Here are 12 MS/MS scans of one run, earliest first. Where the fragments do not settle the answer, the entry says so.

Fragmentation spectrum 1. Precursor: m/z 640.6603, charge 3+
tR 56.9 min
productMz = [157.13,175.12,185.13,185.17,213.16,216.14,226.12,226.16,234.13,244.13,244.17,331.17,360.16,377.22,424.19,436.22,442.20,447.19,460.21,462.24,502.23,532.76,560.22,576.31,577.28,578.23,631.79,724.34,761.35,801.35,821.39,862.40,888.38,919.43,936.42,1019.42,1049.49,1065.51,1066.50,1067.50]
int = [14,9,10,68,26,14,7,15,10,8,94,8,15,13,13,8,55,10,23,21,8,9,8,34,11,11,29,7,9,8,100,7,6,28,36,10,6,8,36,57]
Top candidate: none found

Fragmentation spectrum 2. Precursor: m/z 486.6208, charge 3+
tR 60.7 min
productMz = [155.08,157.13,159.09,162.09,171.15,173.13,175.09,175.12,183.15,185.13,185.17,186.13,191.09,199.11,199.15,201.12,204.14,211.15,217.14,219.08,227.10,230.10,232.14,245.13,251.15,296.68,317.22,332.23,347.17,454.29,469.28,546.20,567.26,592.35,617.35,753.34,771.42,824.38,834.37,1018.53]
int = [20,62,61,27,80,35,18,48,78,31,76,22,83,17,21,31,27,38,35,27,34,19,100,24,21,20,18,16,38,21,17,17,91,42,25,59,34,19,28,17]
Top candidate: unknown

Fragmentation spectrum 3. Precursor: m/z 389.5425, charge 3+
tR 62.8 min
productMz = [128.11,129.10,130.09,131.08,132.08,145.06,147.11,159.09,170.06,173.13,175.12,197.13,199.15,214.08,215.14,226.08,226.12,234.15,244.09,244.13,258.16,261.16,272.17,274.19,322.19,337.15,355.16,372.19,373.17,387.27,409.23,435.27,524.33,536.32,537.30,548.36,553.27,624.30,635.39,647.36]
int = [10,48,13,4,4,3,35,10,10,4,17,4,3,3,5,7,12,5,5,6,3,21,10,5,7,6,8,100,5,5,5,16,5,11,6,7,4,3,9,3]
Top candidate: WVGNGEHIVR
Estimated confidence: 0.70
Alternative assignments: none
Ion assignments: {"159.09": "imm. W", "175.12": "y1", "258.16": "a2", "274.19": "y2", "387.27": "y3", "524.33": "y4"}

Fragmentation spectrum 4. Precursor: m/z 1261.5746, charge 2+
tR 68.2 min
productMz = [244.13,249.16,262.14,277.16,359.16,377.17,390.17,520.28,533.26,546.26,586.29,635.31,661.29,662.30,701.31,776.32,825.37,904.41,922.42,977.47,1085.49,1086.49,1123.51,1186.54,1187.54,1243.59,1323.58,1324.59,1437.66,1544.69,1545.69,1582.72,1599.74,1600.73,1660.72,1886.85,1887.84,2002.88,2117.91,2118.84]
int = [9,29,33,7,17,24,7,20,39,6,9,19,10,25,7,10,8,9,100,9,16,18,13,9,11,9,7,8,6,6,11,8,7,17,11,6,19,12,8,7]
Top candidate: YIKDN(+0.98)GGIDTEQTYPYEGVDDK via the M+1 peak
Estimated confidence: 0.90
Alternative assignments: none
PTMs: deamidation on N5; Bond coverage: 12 of 21
Ion assignments: {"244.13": "y2-H2O", "249.16": "a2", "262.14": "y2", "277.16": "b2", "359.16": "y3-H2O", "377.17": "y3", "390.17": "internal-PYE", "520.28": "b4", "533.26": "y5", "546.26": "internal-PYEGV", "635.31": "b5", "661.29": "internal-PYEGVD", "662.30": "y6", "825.37": "y7", "904.41": "y8-H2O", "922.42": "y8", "977.47": "b9", "1085.49": "y9", "1086.49": "y9 isotope", "1186.54": "y10", "1187.54": "y10 isotope", "1544.69": "y13", "1545.69": "y13 isotope", "1599.74": "b14", "1600.73": "b14 isotope", "1886.85": "y17", "1887.84": "y17 isotope"}

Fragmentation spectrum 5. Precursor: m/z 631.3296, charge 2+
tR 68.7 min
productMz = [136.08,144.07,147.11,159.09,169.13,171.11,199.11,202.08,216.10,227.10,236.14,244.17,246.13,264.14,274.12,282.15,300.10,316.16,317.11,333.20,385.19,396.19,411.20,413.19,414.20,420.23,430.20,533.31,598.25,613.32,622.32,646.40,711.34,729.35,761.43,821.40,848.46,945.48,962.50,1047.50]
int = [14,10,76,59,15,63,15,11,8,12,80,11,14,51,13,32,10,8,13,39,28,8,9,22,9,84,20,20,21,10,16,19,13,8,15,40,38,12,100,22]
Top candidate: (+42.01)-EKNSDLISWK
Estimated confidence: 0.75
Alternative assignments: EK(+42.01)NSDLISWK [0.15]
The peaks do not settle the modification site.
Ion assignments (best match): {"144.07": "a1", "147.11": "y1", "159.09": "imm. W", "202.08": "internal-NS", "246.13": "internal-SW-CO", "274.12": "internal-SW", "282.15": "b2-H2O", "317.11": "internal-NSD", "333.20": "y2", "396.19": "b3-H2O", "414.20": "b3", "420.23": "y3", "430.20": "internal-NSDL", "533.31": "y4", "598.25": "b5-H2O", "622.32": "precursor-H2O++", "646.40": "y5", "711.34": "b6-H2O", "729.35": "b6", "761.43": "y6", "848.46": "y7", "945.48": "y8-NH3", "962.50": "y8"}

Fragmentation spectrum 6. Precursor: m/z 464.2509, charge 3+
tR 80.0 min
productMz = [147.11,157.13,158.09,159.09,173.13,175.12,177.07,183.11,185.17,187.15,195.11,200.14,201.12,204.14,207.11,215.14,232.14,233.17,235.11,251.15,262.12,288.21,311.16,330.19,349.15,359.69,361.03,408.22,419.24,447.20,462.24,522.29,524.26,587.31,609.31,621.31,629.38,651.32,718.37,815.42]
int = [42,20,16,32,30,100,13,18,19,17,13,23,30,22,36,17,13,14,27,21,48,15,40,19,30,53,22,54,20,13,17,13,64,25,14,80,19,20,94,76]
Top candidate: LSFNLPPPPHDR via the M+1 peak
Estimated confidence: 0.99
Alternative assignments: none
PTMs: none; Bond coverage: 7 of 11
Ion assignments: {"158.09": "y1-NH3", "173.13": "a2", "175.12": "y1", "183.11": "b2-H2O", "195.11": "internal-PP", "201.12": "b2", "262.12": "internal-FN", "311.16": "y5++", "330.19": "b3-H2O", "349.15": "internal-SFN", "359.69": "y6++", "408.22": "y7++", "447.20": "internal-PPHD", "462.24": "b4", "524.26": "y4", "621.31": "y5", "718.37": "y6", "815.42": "y7"}

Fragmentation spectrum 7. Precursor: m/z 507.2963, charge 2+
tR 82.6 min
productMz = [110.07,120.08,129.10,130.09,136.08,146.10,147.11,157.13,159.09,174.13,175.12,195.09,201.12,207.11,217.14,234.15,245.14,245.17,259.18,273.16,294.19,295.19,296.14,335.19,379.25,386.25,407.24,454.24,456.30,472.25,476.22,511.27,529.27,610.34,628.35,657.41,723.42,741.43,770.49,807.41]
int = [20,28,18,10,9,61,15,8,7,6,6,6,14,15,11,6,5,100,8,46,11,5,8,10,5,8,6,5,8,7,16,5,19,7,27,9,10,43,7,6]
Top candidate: (+26.02)-VFLVGHTSK
Estimated confidence: 0.85
Alternative assignments: none
PTMs: an acetaldehyde adduct on the N-terminus; Precursor error: +7.4 ppm; Bond coverage: 7 of 8
Ion assignments: {"110.07": "imm. H", "120.08": "imm. F", "129.10": "y1-H2O", "130.09": "y1-NH3", "147.11": "y1", "195.09": "internal-GH", "234.15": "y2", "245.17": "a2", "273.16": "b2", "296.14": "internal-GHT", "335.19": "y3", "386.25": "b3", "407.24": "internal-LVGH", "454.24": "y4-H2O", "472.25": "y4", "511.27": "y5-H2O", "529.27": "y5", "610.34": "y6-H2O", "628.35": "y6", "723.42": "y7-H2O", "741.43": "y7"}

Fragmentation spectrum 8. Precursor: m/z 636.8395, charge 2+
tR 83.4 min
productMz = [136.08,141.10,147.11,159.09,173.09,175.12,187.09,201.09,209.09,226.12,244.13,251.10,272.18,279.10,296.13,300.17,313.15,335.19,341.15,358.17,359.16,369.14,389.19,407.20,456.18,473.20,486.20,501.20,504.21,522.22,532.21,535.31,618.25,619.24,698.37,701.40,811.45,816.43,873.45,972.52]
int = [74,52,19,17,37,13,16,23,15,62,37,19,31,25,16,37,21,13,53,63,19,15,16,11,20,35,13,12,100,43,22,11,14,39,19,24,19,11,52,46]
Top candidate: no reliable match

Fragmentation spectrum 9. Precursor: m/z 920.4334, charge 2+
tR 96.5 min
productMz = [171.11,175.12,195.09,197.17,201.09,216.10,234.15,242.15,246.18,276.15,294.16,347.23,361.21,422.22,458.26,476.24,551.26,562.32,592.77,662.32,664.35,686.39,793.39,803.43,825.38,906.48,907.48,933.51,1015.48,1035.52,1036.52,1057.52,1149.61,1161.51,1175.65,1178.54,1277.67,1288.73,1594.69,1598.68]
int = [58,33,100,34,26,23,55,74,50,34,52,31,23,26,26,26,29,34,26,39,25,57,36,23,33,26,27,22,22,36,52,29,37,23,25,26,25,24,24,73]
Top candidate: KITDD(-18.01)DLTMYWDDVK
Estimated confidence: 0.30
Alternative assignments: KITDDD(-18.01)LTMYWDDVK [0.30]; KITDDDLT(-18.01)MYWDDVK [0.20]
The peaks do not settle the modification site.
Ion assignments (best match): {"246.18": "y2", "361.21": "y3", "458.26": "b4", "476.24": "y4", "662.32": "y5", "825.38": "y6", "1015.48": "b9", "1161.51": "b10-NH3", "1178.54": "b10", "1594.69": "b13", "1598.68": "y13"}

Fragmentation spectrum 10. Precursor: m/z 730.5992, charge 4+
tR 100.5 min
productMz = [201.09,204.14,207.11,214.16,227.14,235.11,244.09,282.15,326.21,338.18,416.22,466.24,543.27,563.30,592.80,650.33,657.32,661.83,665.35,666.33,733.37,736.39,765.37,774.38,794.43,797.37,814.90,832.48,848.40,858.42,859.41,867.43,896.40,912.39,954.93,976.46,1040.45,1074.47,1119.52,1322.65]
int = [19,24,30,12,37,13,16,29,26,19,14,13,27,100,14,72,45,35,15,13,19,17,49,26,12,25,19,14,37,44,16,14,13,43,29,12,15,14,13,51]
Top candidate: AIVMAH(+57.02)APDHVEFSVSFQDMSPQYR
Estimated confidence: 0.10
Alternative assignments: AIVMAHAPDH(+57.02)VEFSVSFQDMSPQYR [0.10]; (+57.02)-AIVMAHAPDHVEFSVSFQDMSPQYR [0.10]
The peaks do not settle the modification site.
Ion assignments (best match): {"282.15": "y4++", "338.18": "y2", "466.24": "y3", "563.30": "y4", "650.33": "y5", "896.40": "y7"}

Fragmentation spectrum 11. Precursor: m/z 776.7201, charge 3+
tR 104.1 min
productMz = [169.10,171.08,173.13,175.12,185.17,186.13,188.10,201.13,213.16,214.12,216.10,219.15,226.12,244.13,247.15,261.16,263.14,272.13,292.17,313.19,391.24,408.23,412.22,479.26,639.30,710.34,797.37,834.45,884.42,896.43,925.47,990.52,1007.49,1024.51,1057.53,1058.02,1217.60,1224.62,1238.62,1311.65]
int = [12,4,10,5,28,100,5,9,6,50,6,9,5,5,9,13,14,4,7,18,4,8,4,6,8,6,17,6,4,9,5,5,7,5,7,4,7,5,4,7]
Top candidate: NVVFVDFGHSSLQVSAC(+57.02)AFNK via the M+2 peak
Estimated confidence: 0.99
Alternative assignments: none
PTMs: carbamidomethylation on C17; Bond coverage: 13 of 20
Ion assignments: {"173.13": "internal-SL-CO", "186.13": "a2", "201.13": "internal-SL", "214.12": "b2", "219.15": "internal-VF-CO", "244.13": "y2-NH3", "247.15": "internal-VF", "261.16": "y2", "313.19": "b3", "408.23": "y3", "479.26": "y4", "639.30": "y5", "710.34": "y6", "797.37": "y7", "884.42": "y16++", "896.43": "y8", "1007.49": "y18++", "1024.51": "y9", "1224.62": "y11", "1311.65": "y12"}

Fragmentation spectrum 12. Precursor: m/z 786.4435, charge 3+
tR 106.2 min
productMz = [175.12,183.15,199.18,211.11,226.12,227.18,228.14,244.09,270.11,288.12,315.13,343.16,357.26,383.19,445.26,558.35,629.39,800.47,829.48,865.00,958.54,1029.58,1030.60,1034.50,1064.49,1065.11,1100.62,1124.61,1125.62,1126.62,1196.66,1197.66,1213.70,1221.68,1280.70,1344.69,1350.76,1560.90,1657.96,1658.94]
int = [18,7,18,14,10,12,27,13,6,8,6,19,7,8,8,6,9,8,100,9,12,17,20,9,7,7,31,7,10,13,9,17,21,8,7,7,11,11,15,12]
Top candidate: VQDATLAPPLHLAASAGNEVLLR via the M+1 peak
Estimated confidence: 0.99
Alternative assignments: none
PTMs: none; Bond coverage: 12 of 22
Ion assignments: {"175.12": "y1", "199.18": "internal-LL-CO", "211.11": "b2-NH3", "227.18": "internal-LL", "228.14": "b2", "244.09": "internal-QD", "270.11": "internal-DAT-H2O", "288.12": "internal-DAT", "315.13": "internal-QDA", "343.16": "b3", "445.26": "internal-PPLH", "558.35": "internal-PPLHL", "629.39": "internal-PPLHLA", "800.47": "y7", "829.48": "y16++", "865.00": "y17++", "958.54": "y9", "1029.58": "y10", "1065.11": "y21++", "1100.62": "y11", "1125.62": "b11-H2O", "1126.62": "b11-H2O isotope", "1213.70": "y12", "1350.76": "y13", "1560.90": "y15", "1657.96": "y16"}

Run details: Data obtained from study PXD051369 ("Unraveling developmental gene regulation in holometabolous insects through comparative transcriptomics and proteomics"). Sample organism: Bombyx mori. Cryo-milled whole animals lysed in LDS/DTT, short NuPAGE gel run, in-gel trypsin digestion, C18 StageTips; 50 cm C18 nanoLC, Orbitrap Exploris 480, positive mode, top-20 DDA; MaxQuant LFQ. Recorded for this sample: material: whole animal; time: egg, freshly laid (white); stage: egg. Proteins were proteolysed with trypsin. Spectra were acquired by HCD fragmentation; the instrument was Orbitrap Exploris 480.